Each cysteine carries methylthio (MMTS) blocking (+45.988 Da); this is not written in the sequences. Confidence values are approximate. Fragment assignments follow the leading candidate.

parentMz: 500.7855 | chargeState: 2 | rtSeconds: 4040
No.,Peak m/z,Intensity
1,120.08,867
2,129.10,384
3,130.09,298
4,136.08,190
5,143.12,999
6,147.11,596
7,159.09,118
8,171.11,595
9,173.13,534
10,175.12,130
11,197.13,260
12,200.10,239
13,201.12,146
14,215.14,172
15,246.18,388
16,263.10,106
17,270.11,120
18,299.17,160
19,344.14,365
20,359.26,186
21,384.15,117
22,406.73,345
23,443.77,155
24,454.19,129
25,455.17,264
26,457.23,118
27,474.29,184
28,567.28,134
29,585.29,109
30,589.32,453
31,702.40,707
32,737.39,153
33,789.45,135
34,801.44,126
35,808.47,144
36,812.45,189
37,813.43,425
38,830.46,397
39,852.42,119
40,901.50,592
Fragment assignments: y1+ at 147.11, y2+ at 246.18, y3+ at 359.26, y4+ at 474.29, y5+ at 589.32, y6+ at 702.40, y7+ at 830.46, y8+ at 901.50, b2+ at 171.11, b3+ at 299.17, y1-H2O+ at 129.10, y1-NH3+ at 130.09, y7-H2O+ at 812.45, y7-NH3+ at 813.43, y7-H2O++ at 406.73, a2+ at 143.12, int(AQ) at 200.10, int(LDD) at 344.14, int(LDDL) at 457.23
Candidates, best first:
* VAQLDDLVK - 0.99
Monoisotopic mass: 999.5601 Da
Precursor error: -3.6 ppm
From protein: AAA+ ATPase domain-containing protein (AXG93_146s1020, A0A176W7G6)
Protein positions: 416-424
Organism: Marchantia polymorpha
Measured neutral mass: 999.556 Da
Termini: one end was not made by the enzyme

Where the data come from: Sample: Marchantia polymorpha. The digesting enzyme was trypsin. Precursors were fragmented using HCD; instrument: Orbitrap Exploris 480.